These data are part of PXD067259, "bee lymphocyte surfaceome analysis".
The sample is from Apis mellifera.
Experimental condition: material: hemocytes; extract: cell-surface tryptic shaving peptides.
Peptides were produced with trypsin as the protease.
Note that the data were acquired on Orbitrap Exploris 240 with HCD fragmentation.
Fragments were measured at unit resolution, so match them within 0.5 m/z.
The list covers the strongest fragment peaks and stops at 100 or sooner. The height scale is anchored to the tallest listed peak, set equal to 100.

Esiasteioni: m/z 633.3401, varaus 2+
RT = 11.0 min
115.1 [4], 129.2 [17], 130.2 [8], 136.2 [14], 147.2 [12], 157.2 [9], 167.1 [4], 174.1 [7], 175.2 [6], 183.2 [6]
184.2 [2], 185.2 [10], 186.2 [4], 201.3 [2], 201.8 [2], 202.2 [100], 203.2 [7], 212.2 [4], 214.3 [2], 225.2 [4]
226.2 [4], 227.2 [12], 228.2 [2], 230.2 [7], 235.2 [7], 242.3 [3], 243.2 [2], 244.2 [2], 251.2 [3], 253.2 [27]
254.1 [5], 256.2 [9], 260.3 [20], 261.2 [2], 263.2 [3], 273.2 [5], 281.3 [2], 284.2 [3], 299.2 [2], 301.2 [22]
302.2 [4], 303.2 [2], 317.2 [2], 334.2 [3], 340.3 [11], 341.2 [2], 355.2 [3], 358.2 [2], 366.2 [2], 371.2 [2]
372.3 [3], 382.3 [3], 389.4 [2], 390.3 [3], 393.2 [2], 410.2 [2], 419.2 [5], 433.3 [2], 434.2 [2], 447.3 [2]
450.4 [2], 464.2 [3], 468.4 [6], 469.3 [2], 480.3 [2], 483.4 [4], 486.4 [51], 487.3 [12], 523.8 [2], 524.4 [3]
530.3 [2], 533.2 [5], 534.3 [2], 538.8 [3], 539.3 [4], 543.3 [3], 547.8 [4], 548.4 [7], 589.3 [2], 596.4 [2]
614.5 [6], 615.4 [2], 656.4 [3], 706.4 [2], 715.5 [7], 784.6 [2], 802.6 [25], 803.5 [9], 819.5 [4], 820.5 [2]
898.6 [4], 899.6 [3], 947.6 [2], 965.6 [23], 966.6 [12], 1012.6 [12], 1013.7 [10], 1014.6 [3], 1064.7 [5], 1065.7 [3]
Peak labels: 129.2 y1-H2O; 136.2 imm(Y); 147.2 y1; 174.1 a2; 185.2 b2-NH3; 202.2 b2; 242.3 y2-H2O; 260.3 y2; 273.2 a3; 284.2 b3-NH3; 301.2 b3; 372.3 y3-NH3; 389.4 y3; 447.3 b4-NH3; 464.2 b4; 468.4 y4-H2O; 486.4 y4; 487.3 y4 M+1; 614.5 y5; 615.4 y5 M+1; 715.5 y6; 784.6 y7-H2O; 802.6 y7; 803.5 y7 M+1; 947.6 y8-H2O; 965.6 y8; 966.6 y8 M+1; 1064.7 y9; 1065.7 y9 M+1
Peptide matches:
#1 SNVYSTKPEIK (99%)
Modifications: none; Formula: C56H92N14O19; Error: -0.5 ppm; Backbone bonds with an ion: 9 of 10; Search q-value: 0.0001; Protein: Dolichyl-diphosphooligosaccharide--protein glycosyltransferase subunit 2 (LOC412045, A0A7M7LQ41); Residues: 558-568; Observed mass: 1264.666 Da; Residues the ladder does not order: S1-N2